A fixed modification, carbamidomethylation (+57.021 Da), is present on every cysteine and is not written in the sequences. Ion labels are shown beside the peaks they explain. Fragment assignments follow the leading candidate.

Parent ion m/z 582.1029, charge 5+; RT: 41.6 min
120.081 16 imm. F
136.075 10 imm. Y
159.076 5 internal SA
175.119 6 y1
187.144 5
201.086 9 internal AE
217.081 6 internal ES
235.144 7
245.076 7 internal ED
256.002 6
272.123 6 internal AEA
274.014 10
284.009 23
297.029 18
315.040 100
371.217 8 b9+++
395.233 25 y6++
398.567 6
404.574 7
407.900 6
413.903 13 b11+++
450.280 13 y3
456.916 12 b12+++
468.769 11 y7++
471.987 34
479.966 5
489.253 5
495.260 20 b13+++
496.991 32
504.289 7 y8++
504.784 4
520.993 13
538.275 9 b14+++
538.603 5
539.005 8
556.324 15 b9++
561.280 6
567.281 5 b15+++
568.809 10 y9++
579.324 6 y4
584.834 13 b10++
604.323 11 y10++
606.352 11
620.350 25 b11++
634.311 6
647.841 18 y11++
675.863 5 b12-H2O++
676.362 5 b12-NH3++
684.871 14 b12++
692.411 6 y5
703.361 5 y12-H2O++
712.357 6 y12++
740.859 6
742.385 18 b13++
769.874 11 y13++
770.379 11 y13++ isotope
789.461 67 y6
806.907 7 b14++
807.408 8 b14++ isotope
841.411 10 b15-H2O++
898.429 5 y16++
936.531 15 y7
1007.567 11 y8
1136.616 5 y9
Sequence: RRPVKVYPN[Deamidated]GAEDESAEAFPLEFKR (99%)
PTMs: deamidation on N9 | Calculated monoisotopic mass: 2905.4723 Da | Backbone bonds with an ion: 15 of 24 | Source protein: Pro-opiomelanocortin (POMC, P01189) | Order not shown by the fragments: R1-N9, F23-K24

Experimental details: The sample originates from Homo sapiens. The proteins were cleaved with trypsin. Spectra were acquired by HCD fragmentation.